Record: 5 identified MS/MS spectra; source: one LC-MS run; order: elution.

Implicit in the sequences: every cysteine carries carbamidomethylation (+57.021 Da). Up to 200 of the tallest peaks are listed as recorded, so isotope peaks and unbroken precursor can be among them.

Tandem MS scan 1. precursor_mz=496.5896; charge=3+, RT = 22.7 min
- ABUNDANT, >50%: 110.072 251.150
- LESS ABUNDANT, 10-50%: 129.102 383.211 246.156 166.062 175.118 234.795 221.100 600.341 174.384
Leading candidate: LHHM(ox)VDDKLHAR (0.90)
Monoisotopic mass: 1486.7463 Da
Source protein: DNA-directed RNA polymerase subunit beta (rpoB, Q04IK6)
Location: 1036-1047
Observed mass: 1486.747 Da
Peak identities: imm(H) = 110.072, y_1 = 175.118, y_2 = 246.156, b_2 = 251.150, y_3 = 383.211

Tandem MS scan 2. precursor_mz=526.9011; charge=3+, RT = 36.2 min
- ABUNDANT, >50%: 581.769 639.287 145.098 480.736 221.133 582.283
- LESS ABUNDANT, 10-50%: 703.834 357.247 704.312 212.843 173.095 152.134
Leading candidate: ATEDSDELEEERR (0.90)
Monoisotopic mass: 1577.6805 Da
Source protein: ATP-dependent DNA helicase (pcrA, A0A0H2UPX1)
Location: 587-599
Observed mass: 1577.681 Da
Peak identities: a_2 = 145.098, b_2 = 173.095, y_7++ = 480.736, y_9++ = 581.769, y_10++ = 639.287

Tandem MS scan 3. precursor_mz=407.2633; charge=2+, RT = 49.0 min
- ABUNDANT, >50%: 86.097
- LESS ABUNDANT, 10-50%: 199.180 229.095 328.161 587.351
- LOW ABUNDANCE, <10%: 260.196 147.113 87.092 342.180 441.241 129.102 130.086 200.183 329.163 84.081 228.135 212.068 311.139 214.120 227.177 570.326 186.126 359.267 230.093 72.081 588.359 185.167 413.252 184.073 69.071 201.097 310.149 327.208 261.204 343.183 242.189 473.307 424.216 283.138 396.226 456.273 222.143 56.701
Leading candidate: LINNVIK (0.99)
Monoisotopic mass: 812.5120 Da
Source protein: Phosphoenolpyruvate-protein phosphotransferase (ptsI, A0A0H2ZMY1)
Location: 488-494
Observed mass: 812.512 Da
Peak identities: imm(V) = 72.081, imm(K-NH3) = 84.081, imm(L/I) = 86.097, y_1-H2O = 129.102, y_1-NH3 = 130.086, y_1 = 147.113, internal NV-CO = 186.126, a_2 = 199.180, a_2 isotope = 200.183, internal NN-CO = 201.097, internal NV = 214.120, b_2 = 227.177, internal IN = 228.135, internal NN = 229.095, y_2-H2O = 242.189, y_2 = 260.196, internal NNV = 328.161, internal NNV isotope = 329.163, internal INN = 342.180, internal INN isotope = 343.183, y_3 = 359.267, y_4 = 473.307, y_5-NH3 = 570.326, y_5 = 587.351, y_5 isotope = 588.359

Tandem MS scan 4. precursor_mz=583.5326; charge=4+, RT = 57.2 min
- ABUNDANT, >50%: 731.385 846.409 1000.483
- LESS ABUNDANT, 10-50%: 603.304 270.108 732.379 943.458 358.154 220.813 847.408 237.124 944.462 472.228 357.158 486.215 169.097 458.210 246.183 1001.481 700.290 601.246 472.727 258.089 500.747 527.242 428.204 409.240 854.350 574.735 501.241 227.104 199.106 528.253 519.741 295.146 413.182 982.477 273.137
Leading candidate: APEDGKPCVTYIGPDGAGHYVK (0.90)
Monoisotopic mass: 2330.1001 Da
Source protein: 6-phosphogluconate dehydrogenase, decarboxylating (gnd, A0A0H2ZLA5)
Location: 163-184
Observed mass: 2330.101 Da
Peak identities: b_2 = 169.097, internal PE-CO = 199.106, internal PE = 227.104, y_2 = 246.183, internal PC = 258.089, internal GPD = 270.108, internal PCV = 357.158, y_3 = 409.240, internal PCVT = 458.210, y_9++ = 472.228, y_9++ isotope = 472.727, y_10++ = 500.747, b_10-NH3++ = 519.741, internal PEDGK = 527.242, b_10++ = 528.253, y_7 = 731.385, y_8 = 846.409, y_8 isotope = 847.408, y_9 = 943.458, y_9 isotope = 944.462, y_10-H2O = 982.477, y_10 = 1000.483, y_10 isotope = 1001.481

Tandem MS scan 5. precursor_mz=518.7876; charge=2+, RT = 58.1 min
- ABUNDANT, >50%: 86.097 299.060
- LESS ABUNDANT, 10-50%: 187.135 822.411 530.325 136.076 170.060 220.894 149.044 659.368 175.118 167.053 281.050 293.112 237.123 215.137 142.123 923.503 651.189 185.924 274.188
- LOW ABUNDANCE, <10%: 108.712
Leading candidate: ITYEIIER (0.99)
Monoisotopic mass: 1035.5601 Da
Source protein: Bifunctional protein PyrR (pyrR, Q04K45)
Location: 19-26
Observed mass: 1035.561 Da
Peak identities: imm(L/I) = 86.097, imm(Y) = 136.076, y_1 = 175.118, b_2 = 215.137, y_4 = 530.325, y_5 = 659.368

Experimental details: Species in the dataset: Streptococcus pneumoniae TIGR4 and Streptococcus pneumoniae D39. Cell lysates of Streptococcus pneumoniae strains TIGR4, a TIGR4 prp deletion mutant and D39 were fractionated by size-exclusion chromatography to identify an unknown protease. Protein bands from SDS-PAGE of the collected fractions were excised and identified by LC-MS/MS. The sample was digested using trypsin. Measurements were performed with Q Exactive HF as the instrument.